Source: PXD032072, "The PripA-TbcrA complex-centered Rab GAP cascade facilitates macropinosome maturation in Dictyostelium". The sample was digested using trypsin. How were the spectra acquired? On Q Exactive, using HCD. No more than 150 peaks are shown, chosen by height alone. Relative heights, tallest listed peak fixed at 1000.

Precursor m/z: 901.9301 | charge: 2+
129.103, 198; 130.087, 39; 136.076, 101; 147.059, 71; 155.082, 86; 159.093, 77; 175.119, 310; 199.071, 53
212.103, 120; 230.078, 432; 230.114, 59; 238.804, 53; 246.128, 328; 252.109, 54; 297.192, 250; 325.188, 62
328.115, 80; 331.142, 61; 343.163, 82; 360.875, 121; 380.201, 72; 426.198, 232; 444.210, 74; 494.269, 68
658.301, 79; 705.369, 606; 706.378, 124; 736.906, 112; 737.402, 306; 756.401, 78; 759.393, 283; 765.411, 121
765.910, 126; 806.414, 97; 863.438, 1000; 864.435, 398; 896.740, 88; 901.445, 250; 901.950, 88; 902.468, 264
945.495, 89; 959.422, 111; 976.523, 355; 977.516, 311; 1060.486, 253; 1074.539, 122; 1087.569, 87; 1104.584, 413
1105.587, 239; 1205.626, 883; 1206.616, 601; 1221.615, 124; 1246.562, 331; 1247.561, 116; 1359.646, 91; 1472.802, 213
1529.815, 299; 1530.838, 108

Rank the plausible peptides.
DNLTLWTSDVHNMEK - high, 99%

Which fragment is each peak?
658.301	y5
959.422	y8
1060.486	y9
1246.562	y10
1359.646	y11
230.078	b2
343.163	b3
444.210	b4
129.103	y1-H2O
130.087	y1-NH3
426.198	b4-H2O
159.093	W immonium
1247.561	y10 isotope

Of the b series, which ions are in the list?
b2, b3 and b4.